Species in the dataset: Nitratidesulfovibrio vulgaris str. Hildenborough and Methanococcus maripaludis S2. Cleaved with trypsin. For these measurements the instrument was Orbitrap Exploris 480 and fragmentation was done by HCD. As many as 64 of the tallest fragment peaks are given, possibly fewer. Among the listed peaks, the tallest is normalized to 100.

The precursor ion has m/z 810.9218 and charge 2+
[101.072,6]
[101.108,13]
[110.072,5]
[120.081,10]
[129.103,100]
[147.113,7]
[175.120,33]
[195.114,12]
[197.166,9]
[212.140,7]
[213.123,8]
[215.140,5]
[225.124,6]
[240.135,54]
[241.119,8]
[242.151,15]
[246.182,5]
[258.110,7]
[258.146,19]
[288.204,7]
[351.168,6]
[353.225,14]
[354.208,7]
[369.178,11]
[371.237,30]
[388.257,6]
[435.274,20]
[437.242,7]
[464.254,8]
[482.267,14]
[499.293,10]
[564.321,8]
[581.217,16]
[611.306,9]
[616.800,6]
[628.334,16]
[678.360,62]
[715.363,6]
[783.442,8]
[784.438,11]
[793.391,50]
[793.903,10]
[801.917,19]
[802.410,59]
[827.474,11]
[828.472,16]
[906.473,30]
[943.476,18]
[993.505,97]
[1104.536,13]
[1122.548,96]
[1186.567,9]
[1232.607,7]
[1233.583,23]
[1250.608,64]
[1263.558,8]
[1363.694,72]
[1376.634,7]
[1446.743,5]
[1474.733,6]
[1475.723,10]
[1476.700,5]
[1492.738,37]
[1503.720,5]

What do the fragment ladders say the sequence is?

Neutral mass 1619.829 Da (precursor m/z 810.9218, 2+).

The y ladder begins at 19.018 (water plus a proton) and is read from the C-terminus:
y1 175.120: +156.102 = R
y2 288.204: +113.084 = L/I
y3 435.274: +147.070 = F
y4 564.321: +129.047 = E
y5 678.360: +114.039 = N
y6 793.391: +115.031 = D
y7 906.473: +113.082 = L/I
y8 993.505: +87.032 = S
y9 1122.548: +129.043 = E
y10 1250.608: +128.060 = Q
y11 1363.694: +113.086 = L/I
y12 1492.738: +129.044 = E
Subtracting the last y ion from MH+: 128.10 = K

b ladder, starting at 1.007 for a proton, read from the N-terminus:
b2 258.146: +257.139 = possibly E + K, or R + T (order not shown)
b4 499.293: +241.147 = possibly L/I + Q (order not shown)
b5 628.334: +129.041 = E
b6 715.363: +87.029 = S
b8 943.476: +228.113 = possibly D + L/I, or E + V, or M + P (order not shown)
b10 1186.567: +243.091 = possibly D + Q, or E + N, or G + W (order not shown)
The whole peptide (MH+ - H2O) lies 416.26 above the last b ion, matching an unread stretch

The peptide assignment is KELQESLDNEFLR, for which the calculated mass is 1619.816 Da. The mass differences alone cannot distinguish L from I.

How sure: 99%
Identified fragments:
ion	m/z
imm(Q)	101.072
a1	101.108
imm(F)	120.081
y1	175.120
b2-H2O	240.135
b2-NH3	241.119
LQ internal	242.151
QE internal	258.110
b2	258.146
y2	288.204
b3-NH3	354.208
y3	435.274
b4-NH3	482.267
b4	499.293
y4	564.321
b5-NH3	611.306
y10-H2O 2+	616.800
b5	628.334
y5	678.360
b6	715.363
y6	793.391
p-H2O 2+	801.917
p-NH3 2+	802.410
y7	906.473
b8	943.476
y8	993.505
y9-H2O	1104.536
y9	1122.548
b10	1186.567
y10-H2O	1232.607
y10-NH3	1233.583
y10	1250.608
y11	1363.694
y12-H2O	1474.733
y12	1492.738